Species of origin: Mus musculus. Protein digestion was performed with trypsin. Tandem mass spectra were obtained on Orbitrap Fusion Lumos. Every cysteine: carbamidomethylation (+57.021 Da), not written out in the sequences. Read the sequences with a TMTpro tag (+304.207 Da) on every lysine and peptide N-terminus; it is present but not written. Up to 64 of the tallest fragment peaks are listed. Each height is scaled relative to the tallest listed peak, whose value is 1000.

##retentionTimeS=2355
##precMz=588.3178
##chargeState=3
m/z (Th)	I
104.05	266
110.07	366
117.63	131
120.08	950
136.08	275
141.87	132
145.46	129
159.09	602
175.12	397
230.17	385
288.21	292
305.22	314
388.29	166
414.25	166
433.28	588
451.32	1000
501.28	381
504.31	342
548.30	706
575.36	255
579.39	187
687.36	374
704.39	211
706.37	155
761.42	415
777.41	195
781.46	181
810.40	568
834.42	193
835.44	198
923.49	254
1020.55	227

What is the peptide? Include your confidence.
QAAEGPAFWSPAAR
Probability: 90%

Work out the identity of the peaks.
{"175.12": "y1", "414.25": "y4", "501.28": "y5", "687.36": "y6", "834.42": "y7", "433.28": "b1", "504.31": "b2", "575.36": "b3", "704.39": "b4", "761.42": "b5", "120.08": "immonium F", "159.09": "immonium W", "305.22": "tag ion"}

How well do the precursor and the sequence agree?
Calc. m/z 588.3114, error +10.9 ppm.

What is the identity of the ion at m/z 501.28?
Assignment for m/z 501.28: y5, i.e. the last 5 residues (SPAAR), charge 1+.

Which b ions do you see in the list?
b1, b2, b3, b4 and b5.